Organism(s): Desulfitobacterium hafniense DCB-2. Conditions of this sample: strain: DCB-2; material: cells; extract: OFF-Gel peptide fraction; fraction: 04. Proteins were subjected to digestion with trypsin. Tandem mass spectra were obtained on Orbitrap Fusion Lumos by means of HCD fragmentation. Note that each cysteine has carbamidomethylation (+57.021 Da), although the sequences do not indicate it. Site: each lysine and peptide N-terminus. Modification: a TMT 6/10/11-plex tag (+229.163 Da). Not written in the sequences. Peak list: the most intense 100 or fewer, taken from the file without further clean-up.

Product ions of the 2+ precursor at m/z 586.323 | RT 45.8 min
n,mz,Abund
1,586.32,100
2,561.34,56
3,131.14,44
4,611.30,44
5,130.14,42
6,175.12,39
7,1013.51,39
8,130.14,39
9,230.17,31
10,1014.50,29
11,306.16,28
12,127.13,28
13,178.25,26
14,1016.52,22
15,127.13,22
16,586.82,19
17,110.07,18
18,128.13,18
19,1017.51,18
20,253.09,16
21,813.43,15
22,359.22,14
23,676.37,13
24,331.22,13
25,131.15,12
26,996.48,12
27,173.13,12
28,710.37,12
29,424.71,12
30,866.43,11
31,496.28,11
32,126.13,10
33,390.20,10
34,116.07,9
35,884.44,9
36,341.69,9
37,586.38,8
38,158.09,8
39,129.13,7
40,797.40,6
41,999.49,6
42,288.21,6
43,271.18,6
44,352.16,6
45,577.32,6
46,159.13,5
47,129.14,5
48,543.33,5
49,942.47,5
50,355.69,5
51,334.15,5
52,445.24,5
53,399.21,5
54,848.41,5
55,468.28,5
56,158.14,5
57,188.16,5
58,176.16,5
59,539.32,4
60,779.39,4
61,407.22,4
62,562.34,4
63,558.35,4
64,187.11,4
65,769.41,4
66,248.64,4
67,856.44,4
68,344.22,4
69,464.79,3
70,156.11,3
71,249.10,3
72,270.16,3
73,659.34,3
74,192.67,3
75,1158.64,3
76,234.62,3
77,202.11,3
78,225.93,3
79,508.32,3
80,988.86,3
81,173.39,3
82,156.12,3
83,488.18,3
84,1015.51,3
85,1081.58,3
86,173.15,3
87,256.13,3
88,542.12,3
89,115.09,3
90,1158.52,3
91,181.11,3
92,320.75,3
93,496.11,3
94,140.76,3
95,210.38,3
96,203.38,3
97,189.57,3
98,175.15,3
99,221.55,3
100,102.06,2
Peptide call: EHDVSSIR
Probability: 0.99
Next best: nothing close
Mods: only the fixed ones | Molecular formula: C46[13C]4H83N14[15N]O17 | Share of listed intensity explained: 67% | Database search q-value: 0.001 | Neutral mass: 1170.631 Da
Ions assigned:
  175.12 y1
  288.21 y2
  561.34 y5
  676.37 y6
  813.43 y7
  407.22 y7^2
  359.22 b1
  496.28 b2
  611.30 b3
  710.37 b4
  355.69 b4^2
  797.40 b5
  399.21 b5^2
  884.44 b6
  158.09 y1-NH3
  271.18 y2-NH3
  445.24 y4-NH3
  543.33 y5-H2O
  659.34 y6-NH3
  779.39 b5-H2O
  390.20 b5-H2O^2
  866.43 b6-H2O
  331.22 a1
  468.28 a2
  769.41 a5
  856.44 a6
  577.32 parent-H2O^2
  586.32 parent^2
  187.11 internal VS
  253.09 internal HD
  352.16 internal HDV
  102.06 immonium E
  110.07 immonium H
  230.17 cleaved tag
  126.13 reporter ion
  127.13 reporter ion
  127.13 reporter ion
  128.13 reporter ion
  129.13 reporter ion
  129.14 reporter ion
  130.14 reporter ion
  130.14 reporter ion
  131.14 reporter ion
  131.15 reporter ion
  562.34 y5+i
  586.82 parent^2+i